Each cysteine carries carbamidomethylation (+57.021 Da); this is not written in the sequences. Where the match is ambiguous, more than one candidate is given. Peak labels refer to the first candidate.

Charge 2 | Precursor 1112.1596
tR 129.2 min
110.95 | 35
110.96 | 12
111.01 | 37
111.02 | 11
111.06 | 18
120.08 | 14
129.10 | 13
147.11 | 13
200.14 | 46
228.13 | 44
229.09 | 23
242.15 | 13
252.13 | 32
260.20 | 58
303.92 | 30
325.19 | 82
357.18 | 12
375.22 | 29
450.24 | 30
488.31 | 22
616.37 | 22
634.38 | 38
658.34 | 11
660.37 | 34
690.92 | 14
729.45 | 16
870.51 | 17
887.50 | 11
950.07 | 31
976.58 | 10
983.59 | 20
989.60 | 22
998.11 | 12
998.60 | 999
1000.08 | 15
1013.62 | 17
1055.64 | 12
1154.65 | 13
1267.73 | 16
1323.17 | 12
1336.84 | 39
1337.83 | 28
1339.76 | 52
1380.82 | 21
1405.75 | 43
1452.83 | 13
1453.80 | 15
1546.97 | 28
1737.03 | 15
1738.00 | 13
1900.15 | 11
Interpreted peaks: 998.60: y(19)++, 325.19: b(3), 260.20: y(2), 200.14: a(2), 228.13: b(2), 252.13: internal PPG, 950.07: y(18)++, 450.24: internal PPGPT, 375.22: y(3), 1546.97: y(14), 616.37: y(5), 989.60: y(19)-H2O++, 488.31: y(4), 1267.73: b(13), 729.45: y(6), 242.15: internal LQ, 129.10: y(1)-H2O, 147.11: y(1), 357.18: internal QLD, 887.50: b(9)
Top candidate: NLPPGPTPLPIIGNILQLDLK (99%)
Modified residues: none; Molecular formula: C104H175N25O28; Calculated monoisotopic mass: 2222.3038 Da; Bonds covered: 11 of 20; Precursor neutral mass: 2222.305 Da

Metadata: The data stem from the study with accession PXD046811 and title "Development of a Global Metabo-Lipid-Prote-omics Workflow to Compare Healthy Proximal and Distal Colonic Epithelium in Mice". The sample analysed here came from Mus musculus. Recorded for this sample: genotype: wild type; health: healthy. Protein cleavage by trypsin. Fragmentation by HCD; spectra measured on Q Exactive HF-X.